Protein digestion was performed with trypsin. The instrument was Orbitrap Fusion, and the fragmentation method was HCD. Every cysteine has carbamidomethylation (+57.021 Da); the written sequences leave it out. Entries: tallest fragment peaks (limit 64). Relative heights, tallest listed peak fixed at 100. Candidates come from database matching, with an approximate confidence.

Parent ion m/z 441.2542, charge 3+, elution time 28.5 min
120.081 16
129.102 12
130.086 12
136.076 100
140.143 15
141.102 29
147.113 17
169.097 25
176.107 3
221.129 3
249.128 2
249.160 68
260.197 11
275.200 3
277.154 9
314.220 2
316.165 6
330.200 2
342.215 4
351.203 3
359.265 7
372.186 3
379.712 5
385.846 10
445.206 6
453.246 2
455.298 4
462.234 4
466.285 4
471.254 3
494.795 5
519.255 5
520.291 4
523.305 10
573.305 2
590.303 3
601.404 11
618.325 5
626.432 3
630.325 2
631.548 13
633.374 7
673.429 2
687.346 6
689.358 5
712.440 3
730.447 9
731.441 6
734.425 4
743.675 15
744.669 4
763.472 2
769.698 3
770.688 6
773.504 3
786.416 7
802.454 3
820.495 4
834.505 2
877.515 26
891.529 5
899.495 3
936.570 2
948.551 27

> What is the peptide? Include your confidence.
YLPAFEK[GG]VLK, 99%

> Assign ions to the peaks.
Y immonium 136.08
a2 249.16
int(PA-CO) 141.10
y7 948.55
y6 877.52
int(PA) 169.10
y1 147.11
F immonium 120.08
y1-H2O 129.10
y1-NH3 130.09
y4 601.40
y2 260.20
y8++ 523.31
y5 730.45
b2 277.15
y3 359.27
int(PAFEK[GG]V) 786.42
int(PAF) 316.17
int(PAFEK[GG]) 687.35
int(PAFE) 445.21
int(FEK[GG]) 519.26
int(FEK[GG]V) 618.33
int(K[GG]V) 342.22
int(K[GG]VL) 455.30
y5-H2O 712.44
int(EK[GG]V) 471.25
int(EK[GG]) 372.19
int(K[GG]V-CO) 314.22
int(EK[GG]V-H2O) 453.25

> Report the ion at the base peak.
You are looking at Y immonium at m/z 136.076, which corresponds to the immonium ion of tyrosine.

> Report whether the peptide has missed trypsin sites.
Zero missed sites.